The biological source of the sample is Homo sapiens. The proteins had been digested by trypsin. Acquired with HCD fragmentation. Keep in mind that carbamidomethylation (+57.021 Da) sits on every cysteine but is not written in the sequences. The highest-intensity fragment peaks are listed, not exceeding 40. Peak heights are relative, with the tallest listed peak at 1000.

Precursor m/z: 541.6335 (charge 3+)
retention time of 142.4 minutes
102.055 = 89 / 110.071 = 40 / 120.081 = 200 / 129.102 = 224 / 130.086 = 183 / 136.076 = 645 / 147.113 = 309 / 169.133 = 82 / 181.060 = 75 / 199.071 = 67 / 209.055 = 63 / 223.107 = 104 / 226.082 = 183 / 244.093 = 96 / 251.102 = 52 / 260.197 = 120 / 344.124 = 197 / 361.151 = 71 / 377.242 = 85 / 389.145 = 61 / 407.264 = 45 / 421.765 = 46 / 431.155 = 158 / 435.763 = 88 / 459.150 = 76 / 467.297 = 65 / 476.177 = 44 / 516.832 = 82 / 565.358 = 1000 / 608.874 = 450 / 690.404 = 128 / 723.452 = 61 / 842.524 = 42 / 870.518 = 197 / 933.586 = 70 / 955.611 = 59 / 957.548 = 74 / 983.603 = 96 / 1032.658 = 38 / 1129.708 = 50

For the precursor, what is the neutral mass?
1621.879 Da, obtained as 3 × (m/z − 1.00728).

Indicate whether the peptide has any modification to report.
None.

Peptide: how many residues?
14 residues long.

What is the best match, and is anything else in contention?
ENYSPVSRIGLFIK
Probability: 0.99

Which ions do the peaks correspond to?
102.06 a1+, 120.08 immonium F, 129.10 y1-H2O+, 130.09 y1-NH3+, 136.08 immonium Y, 147.11 y1+, 223.11 internal YS-CO, 226.08 b2-H2O+, 244.09 b2+, 251.10 internal YS, 260.20 y2+, 389.15 b3-H2O+, 407.26 y3+, 467.30 y8++, 476.18 b4-H2O+, 516.83 y9++, 565.36 y10++, 608.87 y11++, 690.40 y12++, 933.59 y8+, 1032.66 y9+, 1129.71 y10+

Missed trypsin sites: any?
Cleavage did not occur after R8; the total is 1.

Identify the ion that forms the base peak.
Assignment for m/z 565.358: y10++, i.e. the last 10 residues (PVSRIGLFIK), charge 2+.